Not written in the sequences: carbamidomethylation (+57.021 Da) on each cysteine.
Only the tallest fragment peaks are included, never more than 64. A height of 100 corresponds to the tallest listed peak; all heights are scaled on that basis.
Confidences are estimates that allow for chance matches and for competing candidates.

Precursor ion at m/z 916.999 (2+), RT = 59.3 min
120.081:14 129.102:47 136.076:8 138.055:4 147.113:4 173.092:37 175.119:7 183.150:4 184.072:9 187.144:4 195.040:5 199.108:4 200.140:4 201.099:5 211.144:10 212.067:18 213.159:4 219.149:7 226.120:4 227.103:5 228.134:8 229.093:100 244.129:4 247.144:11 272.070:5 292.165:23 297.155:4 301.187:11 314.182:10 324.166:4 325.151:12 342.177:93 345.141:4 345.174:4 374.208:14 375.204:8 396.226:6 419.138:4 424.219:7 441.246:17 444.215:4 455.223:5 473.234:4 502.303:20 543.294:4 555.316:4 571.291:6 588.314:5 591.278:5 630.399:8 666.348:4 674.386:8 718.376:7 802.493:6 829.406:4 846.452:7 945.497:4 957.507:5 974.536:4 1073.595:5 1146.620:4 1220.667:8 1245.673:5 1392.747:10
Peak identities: 173.092 (y2+) | 301.187 (y3+) | 674.386 (y6+) | 1146.620 (y10+) | 1245.673 (y11+) | 1392.747 (y12+) | 229.093 (b2+) | 342.177 (b3+) | 441.246 (b4+) | 588.314 (b5+) | 212.067 (b2-NH3+) | 324.166 (b3-H2O+) | 325.151 (b3-NH3+) | 424.219 (b4-NH3+) | 571.291 (b5-NH3+) | 201.099 (a2+) | 314.182 (a3+) | 183.150 (internal PI-CO) | 200.140 (internal NL-CO) | 211.144 (internal PI) | 213.159 (internal LV) | 219.149 (internal VF-CO) | 228.134 (internal NL) | 244.129 (internal DK) | 247.144 (internal VF) | 292.165 (internal YK) | 345.141 (internal QTD) | 345.174 (internal TDK) | 374.208 (internal PIY) | 375.204 (internal FVQ) | 473.234 (internal QTDK) | 502.303 (internal KPIY) | 120.081 (imm F) | 136.076 (imm Y)
Candidate peptides:
1) NNLVFVQTDKPIYKPG: 99%
Modifications: none
Chemical formula: C85H133N21O24
Share of listed intensity explained: 72%
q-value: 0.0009
Neutral mass: 1831.983 Da
Peptide ends: one end was not made by the enzyme
Residues whose order the peaks leave open: Q7-K10, P11-Y13, P15-G16

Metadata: The digesting enzyme was trypsin. Measurements were performed with Q Exactive as the instrument.